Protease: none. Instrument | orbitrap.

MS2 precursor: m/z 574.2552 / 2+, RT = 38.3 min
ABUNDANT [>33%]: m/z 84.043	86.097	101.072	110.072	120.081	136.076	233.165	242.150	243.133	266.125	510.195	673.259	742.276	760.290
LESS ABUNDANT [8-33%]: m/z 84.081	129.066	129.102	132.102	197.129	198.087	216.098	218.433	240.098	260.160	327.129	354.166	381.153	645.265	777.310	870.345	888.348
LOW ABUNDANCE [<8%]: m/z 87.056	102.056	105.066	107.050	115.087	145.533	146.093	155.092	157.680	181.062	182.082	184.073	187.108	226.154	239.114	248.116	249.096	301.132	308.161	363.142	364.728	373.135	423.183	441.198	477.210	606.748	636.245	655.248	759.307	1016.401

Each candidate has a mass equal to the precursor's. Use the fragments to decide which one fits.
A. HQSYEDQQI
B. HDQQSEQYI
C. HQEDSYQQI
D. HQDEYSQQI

Candidate D: HQDEYSQQI.

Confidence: 99%
Fragment matches: 673.259 -> b5; 86.097 -> imm. L/I; 136.076 -> imm. Y; 101.072 -> imm. Q; 510.195 -> b4; 742.276 -> b6-H2O; 243.133 -> y2-NH3; 242.150 -> y2-H2O; 760.290 -> b6; 110.072 -> imm. H; 266.125 -> b2; 132.102 -> y1; 216.098 -> int. SQ; 381.153 -> b3; 645.265 -> a5; 888.348 -> b7; 260.160 -> y2; 198.087 -> int. SQ-H2O; 870.345 -> b7-H2O; 1016.401 -> b8; 363.142 -> b3-H2O; 655.248 -> b5-H2O; 102.056 -> imm. E; 249.096 -> b2-NH3; 373.135 -> int. QDE; 248.116 -> b2-H2O